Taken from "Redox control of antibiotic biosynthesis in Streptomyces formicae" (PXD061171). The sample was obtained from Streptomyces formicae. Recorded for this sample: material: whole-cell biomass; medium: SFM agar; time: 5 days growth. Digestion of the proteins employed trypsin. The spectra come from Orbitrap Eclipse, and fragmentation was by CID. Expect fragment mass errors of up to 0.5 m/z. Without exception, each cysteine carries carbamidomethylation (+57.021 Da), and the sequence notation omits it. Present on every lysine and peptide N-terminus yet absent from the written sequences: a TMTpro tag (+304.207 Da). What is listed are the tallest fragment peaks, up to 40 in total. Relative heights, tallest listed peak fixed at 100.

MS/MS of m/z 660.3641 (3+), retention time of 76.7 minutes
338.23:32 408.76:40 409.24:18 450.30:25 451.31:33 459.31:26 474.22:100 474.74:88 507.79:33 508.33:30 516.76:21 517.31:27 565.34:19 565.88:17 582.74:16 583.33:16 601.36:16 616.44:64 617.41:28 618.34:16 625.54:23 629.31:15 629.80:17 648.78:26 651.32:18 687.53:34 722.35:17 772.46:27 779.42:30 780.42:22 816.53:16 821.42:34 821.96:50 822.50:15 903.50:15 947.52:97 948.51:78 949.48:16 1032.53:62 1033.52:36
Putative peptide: VLVAETDPAGGDLVYR (near certain, 99%)
Chemical formula: C82[13C]7H144N20[15N]2O28 | Calculated monoisotopic mass: 1978.0696 Da | Cleavages seen: 10 of 15 | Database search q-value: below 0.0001 | Protein: Uncharacterized protein (KY5_4675, A0A291QE07) | Organism: Streptomyces formicae | Precursor neutral mass: 1978.070 Da
Matched peaks:
338.23 32 y2
408.76 40 ?
409.24 18 ?
450.30 25 ?
451.31 33 ?
459.31 26 b6 2+
474.22 100 y9 2+
474.74 88 ?
507.79 33 ?
508.33 30 ?
516.76 21 b7 2+
517.31 27 b2
565.34 19 b8 2+
565.88 17 ?
582.74 16 y11 2+
583.33 16 ?
601.36 16 ?
616.44 64 b3
617.41 28 b3 13C
618.34 16 ?
625.54 23 ?
629.31 15 ?
629.80 17 b10 2+
648.78 26 ?
651.32 18 ?
687.53 34 b4
722.35 17 y6
772.46 27 ?
779.42 30 y7
780.42 22 ?
816.53 16 b5
821.42 34 b14 2+
821.96 50 ?
822.50 15 ?
903.50 15 ?
947.52 97 y9
948.51 78 ?
949.48 16 ?
1032.53 62 b7
1033.52 36 b7 13C